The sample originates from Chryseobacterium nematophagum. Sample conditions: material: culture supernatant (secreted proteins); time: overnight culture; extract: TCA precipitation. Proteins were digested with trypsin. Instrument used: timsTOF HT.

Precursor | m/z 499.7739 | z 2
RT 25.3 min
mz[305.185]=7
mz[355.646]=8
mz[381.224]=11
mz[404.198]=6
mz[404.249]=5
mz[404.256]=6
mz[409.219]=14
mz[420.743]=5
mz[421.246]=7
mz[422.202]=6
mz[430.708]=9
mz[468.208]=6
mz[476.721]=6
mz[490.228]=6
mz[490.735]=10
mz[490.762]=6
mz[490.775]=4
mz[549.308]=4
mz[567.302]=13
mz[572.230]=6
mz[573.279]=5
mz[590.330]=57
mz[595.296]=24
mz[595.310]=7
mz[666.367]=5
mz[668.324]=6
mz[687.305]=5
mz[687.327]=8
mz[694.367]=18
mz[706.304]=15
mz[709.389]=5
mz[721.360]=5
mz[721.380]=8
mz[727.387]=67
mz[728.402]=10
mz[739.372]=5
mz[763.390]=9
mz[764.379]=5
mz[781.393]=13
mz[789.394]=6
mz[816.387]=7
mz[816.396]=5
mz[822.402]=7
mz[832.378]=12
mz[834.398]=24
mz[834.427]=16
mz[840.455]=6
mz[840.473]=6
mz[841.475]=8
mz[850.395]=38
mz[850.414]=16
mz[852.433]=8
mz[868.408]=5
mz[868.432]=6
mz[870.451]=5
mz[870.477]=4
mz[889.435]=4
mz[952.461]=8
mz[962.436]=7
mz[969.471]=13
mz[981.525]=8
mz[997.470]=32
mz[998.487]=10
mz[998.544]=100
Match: GTLHWVSAK
Reliability: 0.99
PTMs: none; Chemical formula: C46H71N13O12; Intensity explained: 49%; Precursor neutral mass: 997.533 Da
Marked peaks:
305.185 y3 +SAK
404.249 y4 +V
590.330 y5 +W
727.387 y6 +H
840.473 y7 +L
420.743 y7^2
409.219 b4
595.296 b5 +W
694.367 b6 +V
781.393 b7 +S
852.433 b8 +A
763.390 b7-18
834.427 b8-18
381.224 a4
567.302 a5
666.367 a6
490.775 parent-18^2
998.544 parent